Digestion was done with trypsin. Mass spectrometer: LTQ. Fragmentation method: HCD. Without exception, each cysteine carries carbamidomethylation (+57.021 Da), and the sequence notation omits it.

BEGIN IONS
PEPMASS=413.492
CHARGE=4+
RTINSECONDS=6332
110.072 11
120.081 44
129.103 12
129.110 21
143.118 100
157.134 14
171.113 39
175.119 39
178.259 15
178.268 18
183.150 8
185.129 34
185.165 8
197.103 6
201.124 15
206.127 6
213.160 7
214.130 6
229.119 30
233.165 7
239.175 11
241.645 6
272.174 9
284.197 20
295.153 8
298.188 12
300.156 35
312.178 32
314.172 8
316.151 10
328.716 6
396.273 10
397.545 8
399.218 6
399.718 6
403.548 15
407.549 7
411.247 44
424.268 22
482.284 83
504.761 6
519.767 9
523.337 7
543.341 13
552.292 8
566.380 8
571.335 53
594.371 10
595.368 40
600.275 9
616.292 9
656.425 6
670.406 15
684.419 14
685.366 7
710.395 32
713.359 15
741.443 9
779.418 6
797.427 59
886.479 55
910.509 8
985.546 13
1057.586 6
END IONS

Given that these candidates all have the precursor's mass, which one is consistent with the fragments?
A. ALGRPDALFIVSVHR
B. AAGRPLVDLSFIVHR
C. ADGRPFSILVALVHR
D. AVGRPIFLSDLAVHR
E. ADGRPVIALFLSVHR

The answer is D. The b and y ion matches total 5 for A, 4 for B, 6 for C, 16 for D and 4 for E.

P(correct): 0.99
Annotation:
110.072: imm H
120.081: imm F
143.118: a2
157.134: int LA-CO
171.113: b2
175.119: y1
185.129: int LA
201.124: int LS
206.127: y3 2+
214.130: int GR
229.119: int DL
241.645: y4 2+
284.197: int LAV
295.153: y2-NH3
298.188: y5 2+
300.156: int DLA
312.178: y2
316.151: int LSD
399.218: y7 2+
411.247: y3
424.268: int GRPI
482.284: y4
566.380: a6
594.371: b6
595.368: y5
710.395: y6
741.443: b7
779.418: y7-H2O
797.427: y7
910.509: y8
1057.586: y9